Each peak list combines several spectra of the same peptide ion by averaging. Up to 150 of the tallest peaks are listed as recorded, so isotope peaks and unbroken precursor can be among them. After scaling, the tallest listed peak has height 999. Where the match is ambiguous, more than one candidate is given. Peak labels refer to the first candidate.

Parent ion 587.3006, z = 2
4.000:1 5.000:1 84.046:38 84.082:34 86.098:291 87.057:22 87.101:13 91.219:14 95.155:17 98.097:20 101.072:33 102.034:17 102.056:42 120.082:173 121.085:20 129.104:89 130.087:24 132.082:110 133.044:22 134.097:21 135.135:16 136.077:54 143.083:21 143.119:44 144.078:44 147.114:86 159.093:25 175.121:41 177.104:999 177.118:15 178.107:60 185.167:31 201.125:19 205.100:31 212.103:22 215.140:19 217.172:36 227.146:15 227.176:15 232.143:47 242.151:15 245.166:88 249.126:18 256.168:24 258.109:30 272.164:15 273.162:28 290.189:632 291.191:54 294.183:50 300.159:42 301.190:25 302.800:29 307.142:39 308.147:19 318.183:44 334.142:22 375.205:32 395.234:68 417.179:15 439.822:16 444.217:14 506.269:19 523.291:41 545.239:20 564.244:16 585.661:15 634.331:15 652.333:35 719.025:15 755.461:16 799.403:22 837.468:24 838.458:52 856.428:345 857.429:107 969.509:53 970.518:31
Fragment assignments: y(1) 147.114 | y(2) 294.183 | y(3) 395.234 | y(4) 523.291 | y(5) 652.333 | y(6) 799.403 | y(7) 856.428 | y(8) 969.509 | b(1) 205.100 | b(2) 318.183 | b(3) 375.205 | y(1)-H2O 129.104 | y(1)-NH3 130.087 | y(4)-NH3 506.269 | a(1) 177.104 | a(2) 290.189 | int. TF 249.126 | int. EQ 258.109 | int. GFE 334.142 | imm E-H2O 84.046 | imm K-NH3 84.082 | imm L/I 86.098 | imm Q 101.072 | imm E 102.056 | imm F 120.082 | imm L/I 13C 87.101 | imm F 13C 121.085 | a(1) 13C 178.107 | a(2) 13C 291.191 | y(7) 13C 857.429 | y(8) 13C 970.518
Suggested sequence: [Carbamidomethyl]-FLGFEQTFK
P(correct): 99%
Modified residues: carbamidomethylation on the N-terminus; Chemical formula: C57H80N12O15; Bond coverage: 8 of 8; Source protein: NADP-specific glutamate dehydrogenase (gdhA, P00370); Taxon: Escherichia coli; Order not shown by the fragments: none

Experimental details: Organism: Escherichia coli. Spectra were acquired by HCD fragmentation.